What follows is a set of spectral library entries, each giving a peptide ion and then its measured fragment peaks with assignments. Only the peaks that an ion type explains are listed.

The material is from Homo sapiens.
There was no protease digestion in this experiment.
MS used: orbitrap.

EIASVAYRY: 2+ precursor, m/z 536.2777
[
84.045, 1274 = imm E-H2O;
86.097, 3740 = imm L/I;
102.056, 2603 = a1;
136.076, 9999 = imm Y;
182.082, 6873 = y1;
215.139, 5692 = a2;
225.125, 571 = b2-H2O;
243.136, 879 = b2;
296.163, 396 = b3-H2O;
501.244, 556 = y3;
572.283, 4618 = y4;
671.350, 1663 = y5;
758.389, 2716 = y6;
829.422, 5357 = y7
]
How sure: very high, 99%